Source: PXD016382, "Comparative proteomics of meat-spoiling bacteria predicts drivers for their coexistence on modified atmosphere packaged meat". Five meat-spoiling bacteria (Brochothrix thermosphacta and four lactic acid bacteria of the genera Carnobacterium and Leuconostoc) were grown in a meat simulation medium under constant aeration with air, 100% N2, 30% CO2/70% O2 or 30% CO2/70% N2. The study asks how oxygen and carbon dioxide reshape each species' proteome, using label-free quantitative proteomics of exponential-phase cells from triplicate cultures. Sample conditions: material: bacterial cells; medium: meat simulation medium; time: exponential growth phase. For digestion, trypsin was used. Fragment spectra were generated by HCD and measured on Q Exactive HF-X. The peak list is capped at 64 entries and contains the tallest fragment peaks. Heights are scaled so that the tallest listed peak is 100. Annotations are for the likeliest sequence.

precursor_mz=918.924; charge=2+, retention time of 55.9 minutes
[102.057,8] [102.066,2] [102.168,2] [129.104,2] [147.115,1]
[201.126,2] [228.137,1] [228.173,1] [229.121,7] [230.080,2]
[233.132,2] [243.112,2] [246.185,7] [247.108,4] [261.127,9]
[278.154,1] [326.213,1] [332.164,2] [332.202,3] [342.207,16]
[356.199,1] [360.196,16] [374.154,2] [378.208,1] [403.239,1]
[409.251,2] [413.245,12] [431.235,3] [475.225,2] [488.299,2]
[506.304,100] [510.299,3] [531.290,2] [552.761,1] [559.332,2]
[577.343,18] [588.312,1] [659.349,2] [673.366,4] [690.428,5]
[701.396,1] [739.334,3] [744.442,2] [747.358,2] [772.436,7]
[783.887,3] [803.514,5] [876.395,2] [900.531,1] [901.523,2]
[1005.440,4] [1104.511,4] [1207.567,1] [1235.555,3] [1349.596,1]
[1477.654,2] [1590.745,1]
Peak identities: 247.108 (y2 +NN), 360.196 (y3 +I), 747.358 (b6), 876.395 (b7 +E), 1005.440 (b8 +E), 1104.511 (b9 +V), 552.761 (b9(2+)), 1235.555 (b10 +M), 1349.596 (b11 +N), 1477.654 (b12 +Q), 739.334 (b12(2+)), 1590.745 (b13 +I), 230.080 (y2-17), 102.057 (immonium E)
Best match: REENFAEEVMNQINN (0.90)
Modifications: none | Chemical formula: C75H117N23O29S | Matched intensity: 18% | Bond coverage: 8 of 14 | From protein: Elongation factor Ts (tsf, A0A1D2K631) | Location: 280-294 | Precursor neutral mass: 1835.833 Da | Residues whose order the peaks leave open: R1-A6